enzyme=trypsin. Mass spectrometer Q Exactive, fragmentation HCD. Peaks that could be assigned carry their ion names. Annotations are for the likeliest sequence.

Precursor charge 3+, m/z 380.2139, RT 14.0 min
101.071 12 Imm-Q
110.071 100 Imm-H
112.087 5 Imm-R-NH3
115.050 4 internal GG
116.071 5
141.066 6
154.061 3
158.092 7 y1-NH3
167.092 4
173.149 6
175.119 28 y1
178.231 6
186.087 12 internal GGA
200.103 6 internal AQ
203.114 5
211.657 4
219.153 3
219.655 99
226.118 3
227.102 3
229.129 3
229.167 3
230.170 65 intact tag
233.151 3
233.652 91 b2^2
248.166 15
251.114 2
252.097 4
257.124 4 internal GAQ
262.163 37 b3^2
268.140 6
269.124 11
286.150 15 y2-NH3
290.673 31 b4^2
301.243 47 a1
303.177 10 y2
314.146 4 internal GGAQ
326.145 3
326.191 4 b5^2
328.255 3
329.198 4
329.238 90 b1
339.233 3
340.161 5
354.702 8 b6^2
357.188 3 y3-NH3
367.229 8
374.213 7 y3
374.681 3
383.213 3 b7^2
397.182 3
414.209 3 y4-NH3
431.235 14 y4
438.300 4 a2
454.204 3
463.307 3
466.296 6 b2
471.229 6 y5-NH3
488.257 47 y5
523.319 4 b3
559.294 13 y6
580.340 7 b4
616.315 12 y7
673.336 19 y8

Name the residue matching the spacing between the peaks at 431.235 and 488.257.
Observed 57.022, residue mass 57.021, matched to glycine (G).

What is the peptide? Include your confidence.
(tmt)-VHGGAGGAQR (almost certain)

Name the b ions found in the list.
b1, b2, b3, b4, b5, b6 and b7.

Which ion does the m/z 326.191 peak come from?
The ion at m/z 326.191 is b5^2, corresponding to the first 5 residues (VHGGA), charge 2+.

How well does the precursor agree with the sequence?
The calculated value is m/z 380.2141, and the resulting error is -0.6 ppm.

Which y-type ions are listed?
y1, y2, y3, y4, y5, y6, y7 and y8.